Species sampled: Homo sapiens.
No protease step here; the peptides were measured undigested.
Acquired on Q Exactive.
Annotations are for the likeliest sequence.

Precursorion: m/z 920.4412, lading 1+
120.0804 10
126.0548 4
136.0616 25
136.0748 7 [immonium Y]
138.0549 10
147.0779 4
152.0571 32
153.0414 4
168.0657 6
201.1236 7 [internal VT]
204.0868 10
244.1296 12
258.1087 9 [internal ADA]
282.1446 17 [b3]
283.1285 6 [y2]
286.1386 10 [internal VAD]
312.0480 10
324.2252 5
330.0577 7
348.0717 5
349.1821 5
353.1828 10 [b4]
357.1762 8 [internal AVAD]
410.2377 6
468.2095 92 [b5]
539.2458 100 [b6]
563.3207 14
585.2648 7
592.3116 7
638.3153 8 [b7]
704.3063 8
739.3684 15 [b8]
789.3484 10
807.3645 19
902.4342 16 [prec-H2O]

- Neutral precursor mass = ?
  919.434 Da, where the mass equals 1 times (m/z − 1.00728).

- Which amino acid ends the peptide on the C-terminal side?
  Tyrosine (Y)

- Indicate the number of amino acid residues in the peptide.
  Residue count: 9.

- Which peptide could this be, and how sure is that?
  [Gln->pyro-Glu]-QAVADAVTY
Estimated confidence: confident

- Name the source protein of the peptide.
  Proteasome subunit beta type-6 (PSMB6, P28072), residues 87 to 95.

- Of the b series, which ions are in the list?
  b3, b4, b5, b6, b7 and b8.

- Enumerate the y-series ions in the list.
  y2.